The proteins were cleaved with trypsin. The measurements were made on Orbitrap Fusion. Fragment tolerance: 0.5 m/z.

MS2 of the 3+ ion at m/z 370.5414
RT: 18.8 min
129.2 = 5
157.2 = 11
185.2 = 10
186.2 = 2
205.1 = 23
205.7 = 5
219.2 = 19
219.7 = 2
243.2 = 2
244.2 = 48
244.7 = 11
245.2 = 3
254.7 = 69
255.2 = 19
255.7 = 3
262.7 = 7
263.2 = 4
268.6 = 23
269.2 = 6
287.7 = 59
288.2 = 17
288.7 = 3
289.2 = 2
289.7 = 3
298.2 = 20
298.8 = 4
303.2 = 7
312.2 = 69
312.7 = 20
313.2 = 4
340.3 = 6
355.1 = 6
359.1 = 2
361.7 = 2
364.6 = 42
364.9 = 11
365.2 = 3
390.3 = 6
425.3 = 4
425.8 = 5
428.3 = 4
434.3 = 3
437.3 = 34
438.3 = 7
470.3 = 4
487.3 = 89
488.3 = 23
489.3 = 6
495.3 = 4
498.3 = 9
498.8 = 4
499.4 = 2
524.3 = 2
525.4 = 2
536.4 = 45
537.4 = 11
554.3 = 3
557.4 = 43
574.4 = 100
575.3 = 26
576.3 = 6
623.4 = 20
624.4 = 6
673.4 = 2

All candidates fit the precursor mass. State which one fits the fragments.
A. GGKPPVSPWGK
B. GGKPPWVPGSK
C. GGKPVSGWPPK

Answer: A, GGKPPVSPWGK.

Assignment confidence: 0.99
Explained peaks: y3 (390.3), y4 (487.3), y4^2 (244.2), y5 (574.4), y5^2 (287.7), y6 (673.4), y8^2 (434.3), y9^2 (498.3), b3 (243.2), b4 (340.3), b5 (437.3), b5^2 (219.2), b6 (536.4), b6^2 (268.6), b7 (623.4), b7^2 (312.2), y1-H2O (129.2), y4-NH3 (470.3), parent-H2O^3 (364.6), b5 M+1 (438.3), y4 M+1 (488.3), b6 M+1 (537.4), y5 M+1 (575.3), b7 M+1 (624.4)